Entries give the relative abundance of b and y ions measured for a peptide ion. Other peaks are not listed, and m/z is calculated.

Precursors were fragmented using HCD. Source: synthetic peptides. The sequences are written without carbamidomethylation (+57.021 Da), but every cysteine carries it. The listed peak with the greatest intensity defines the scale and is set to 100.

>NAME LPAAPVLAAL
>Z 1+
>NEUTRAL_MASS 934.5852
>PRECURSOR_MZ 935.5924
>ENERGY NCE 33
# m/z (Th)	int	annotation
203.139	14	y2
211.144	20	b2
274.176	4	y3
282.181	48	b3
353.218	74	b4
387.260	11	y4
450.271	24	b5
486.329	1	y5
549.340	100	b6
583.381	45	y6
654.419	7	y7
662.424	27	b7
733.461	19	b8
804.498	9	b9
822.508	6	y9

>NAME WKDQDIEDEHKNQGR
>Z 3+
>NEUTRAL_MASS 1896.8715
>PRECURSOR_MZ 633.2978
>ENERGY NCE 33
# m/z (Th)	int	annotation
175.119	5	y1
232.140	5	y2
301.672	2	y5++
315.182	7	b2
337.151	1	b5++
360.199	7	y3
370.202	16	y6++
430.208	5	b3
434.723	11	y7++
474.242	28	y4
492.236	10	y8++
556.758	8	y9++
602.337	24	y5
613.300	24	y10++
670.813	17	y11++
673.294	2	b5
712.826	1	b11++
734.842	17	y12++
739.396	12	y6
786.378	1	b6
792.356	100	y13++
856.403	22	y14++
868.438	8	y7
983.465	9	y8
1030.448	3	b8
1112.508	11	y9
1159.490	1	b9
1225.592	2	y10
1340.619	3	y11

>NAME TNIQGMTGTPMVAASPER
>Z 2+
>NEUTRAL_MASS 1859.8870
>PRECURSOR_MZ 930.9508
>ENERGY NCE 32
# m/z (Th)	int	annotation
175.119	14	y1
216.098	96	b2
329.182	24	b3
401.214	20	y3
488.246	18	y4
559.283	16	y5
630.321	22	y6
729.389	12	y7
957.482	100	y9
1058.530	17	y10
1115.551	57	y11
1216.599	75	y12
1347.640	22	y13
1404.661	98	y14
1532.720	20	y15

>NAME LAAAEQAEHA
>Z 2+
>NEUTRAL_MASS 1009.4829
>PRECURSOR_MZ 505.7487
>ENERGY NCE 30
# m/z (Th)	int	annotation
185.128	86	b2
227.114	31	y2
256.166	36	b3
327.203	6	b4
342.651	3	y6++
356.156	11	y3
378.170	6	y7++
413.688	4	y8++
427.194	19	y4
555.252	22	y5
684.295	39	y6
755.332	48	y7
826.369	100	y8
897.406	37	y9
921.442	4	b9

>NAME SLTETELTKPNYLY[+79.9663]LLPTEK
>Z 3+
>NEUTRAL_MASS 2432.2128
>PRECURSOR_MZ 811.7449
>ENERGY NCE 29
# m/z (Th)	int	annotation
147.113	8	y1
201.123	56	b2
276.155	8	y2
302.171	22	b3
431.214	5	b4
474.256	100	y4
587.340	14	y5
700.424	10	y6
715.852	33	y11++
779.899	24	y12++
830.423	31	y13++
886.965	28	y14++
943.454	27	y7
951.487	24	y15++
1002.010	49	y16++
1056.538	8	y8
1066.532	12	y17++
1117.056	30	y18++
1430.697	31	y11

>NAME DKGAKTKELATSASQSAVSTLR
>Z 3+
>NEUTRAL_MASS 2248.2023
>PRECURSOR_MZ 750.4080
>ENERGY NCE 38
# m/z (Th)	int	annotation
175.119	72	y1
244.129	19	b2
288.203	8	y2
301.151	11	b3
372.188	11	b4
389.251	9	y3
476.283	47	y4
500.283	9	b5
521.798	7	b10++
575.351	39	y5
601.330	4	b6
646.388	47	y6
651.357	6	b13++
696.378	3	y14++
729.425	7	b7
733.420	100	y7
858.468	5	b8
861.479	37	y8
887.471	3	b18++
948.511	70	y9
971.552	8	b9
1019.548	26	y10
1042.589	9	b10
1106.580	30	y11
1207.628	12	y12
1278.665	6	y13

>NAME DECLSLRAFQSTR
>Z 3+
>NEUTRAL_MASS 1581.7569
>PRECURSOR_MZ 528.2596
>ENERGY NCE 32
# m/z (Th)	int	annotation
175.119	4	y1
245.077	11	b2
363.199	3	y3
405.107	8	b3
433.236	5	y7++
489.778	9	y8++
491.257	4	y4
533.294	68	y9++
589.836	59	y10++
638.326	3	y5
669.851	100	y11++
709.363	4	y6
734.372	2	y12++

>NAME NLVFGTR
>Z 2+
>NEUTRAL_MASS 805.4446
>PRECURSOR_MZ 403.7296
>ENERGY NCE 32
# m/z (Th)	int	annotation
175.119	14	y1
228.134	27	b2
240.632	1	y4++
276.167	3	y2
327.203	12	b3
333.188	23	y3
480.257	95	y4
579.325	100	y5
692.409	4	y6